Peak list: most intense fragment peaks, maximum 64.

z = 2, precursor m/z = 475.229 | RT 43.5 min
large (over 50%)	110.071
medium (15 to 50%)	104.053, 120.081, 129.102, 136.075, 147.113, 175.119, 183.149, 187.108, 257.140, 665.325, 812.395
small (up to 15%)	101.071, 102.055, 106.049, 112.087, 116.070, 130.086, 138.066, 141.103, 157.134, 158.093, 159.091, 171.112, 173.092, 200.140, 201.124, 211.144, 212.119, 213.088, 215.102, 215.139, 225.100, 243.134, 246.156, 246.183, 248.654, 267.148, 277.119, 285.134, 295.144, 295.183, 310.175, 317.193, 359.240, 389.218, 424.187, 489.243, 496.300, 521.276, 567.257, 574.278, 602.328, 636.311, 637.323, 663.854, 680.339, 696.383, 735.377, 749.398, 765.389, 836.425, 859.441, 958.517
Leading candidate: HFFEVDR 95%
PTMs: none
Molecular formula: C44H60N12O12
Calculated monoisotopic mass: 948.4454 Da
Bond coverage: 4 of 6
Protein: Pyruvate dehydrogenase E1 component (aceE, Q1LP44)
Position in protein: 848-854
Taxon: Cupriavidus metallidurans
Observed mass: 948.443 Da
Fragment assignments: 102.055 imm. E, 110.071 imm. H, 112.087 imm. R-NH3, 120.081 imm. F, 158.093 y1-NH3, 175.119 y1, 257.140 a2, 267.148 internal FF-CO, 277.119 internal FE, 285.134 b2, 295.144 internal FF, 389.218 y3, 424.187 internal FFE, 665.325 y5, 812.395 y6
Probably mixed in: DVVFGDAAR (2+, m/z 475.24): 215.102 b2, 246.156 y2, 317.193 y3, 489.243 y5, 636.311 y6, 735.377 y7

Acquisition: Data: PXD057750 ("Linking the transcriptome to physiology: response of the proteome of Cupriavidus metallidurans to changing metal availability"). Species sampled: Cupriavidus metallidurans CH34. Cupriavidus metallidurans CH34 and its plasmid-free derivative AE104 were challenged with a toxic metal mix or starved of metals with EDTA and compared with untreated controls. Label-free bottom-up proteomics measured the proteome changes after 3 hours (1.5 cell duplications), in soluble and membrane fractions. Recorded for this sample: medium: Tris-buffered mineral salt medium with sodium gluconate. The proteins underwent trypsin digestion. Data were collected with HCD fragmentation on Orbitrap Exploris 480.